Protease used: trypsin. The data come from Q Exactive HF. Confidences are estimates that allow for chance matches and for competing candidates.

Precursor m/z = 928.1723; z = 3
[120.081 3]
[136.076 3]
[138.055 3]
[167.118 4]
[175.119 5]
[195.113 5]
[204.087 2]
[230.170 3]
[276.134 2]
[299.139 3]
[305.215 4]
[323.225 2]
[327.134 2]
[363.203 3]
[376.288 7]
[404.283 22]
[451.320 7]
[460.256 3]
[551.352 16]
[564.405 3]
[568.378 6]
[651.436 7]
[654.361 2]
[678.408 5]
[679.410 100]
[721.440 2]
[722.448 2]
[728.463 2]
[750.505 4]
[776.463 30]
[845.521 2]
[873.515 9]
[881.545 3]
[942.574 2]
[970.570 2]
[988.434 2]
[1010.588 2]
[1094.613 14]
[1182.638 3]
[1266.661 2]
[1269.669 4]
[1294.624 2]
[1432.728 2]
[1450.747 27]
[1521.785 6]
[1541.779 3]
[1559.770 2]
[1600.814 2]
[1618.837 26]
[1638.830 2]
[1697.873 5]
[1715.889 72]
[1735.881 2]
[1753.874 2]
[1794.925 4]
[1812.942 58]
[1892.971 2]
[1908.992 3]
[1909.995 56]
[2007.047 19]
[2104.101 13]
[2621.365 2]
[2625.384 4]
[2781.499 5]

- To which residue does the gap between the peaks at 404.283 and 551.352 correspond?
  The gap comes to 147.069. The residue that fits is phenylalanine (F), residue mass 147.068.

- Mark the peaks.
  120.081 is imm(F); 167.118 is int PP-CO; 175.119 is y1+; 195.113 is int PP; 276.134 is int FQ; 305.215 is intact tag; 363.203 is int PPPA; 376.288 is a1+; 404.283 is b1+; 460.256 is int PPPPA; 551.352 is b2+; 679.410 is b3+; 722.448 is y3+; 776.463 is b4+; 845.521 is a5+; 873.515 is b5+; 942.574 is a6+; 970.570 is b6+; 1094.613 is y7+; 1266.661 is y9+; 1432.728 is y11-H2O+; 1450.747 is y11+; 1521.785 is y12+; 1600.814 is y13-H2O+; 1618.837 is y13+; 1697.873 is y14-H2O+; 1715.889 is y14+; 1794.925 is y15-H2O+; 1812.942 is y15+; 1892.971 is y16-NH3+; 1909.995 is y16+; 2007.047 is y17+; 2104.101 is y18+

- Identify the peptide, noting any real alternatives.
  [TMTpro]-VFQPPPPPPAPSGDAATEK[TMTpro]DR
Confidence in the match: high, 99%

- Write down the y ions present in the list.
  y1, y3, y7, y9, y11, y12, y13, y14, y15, y16, y17 and y18.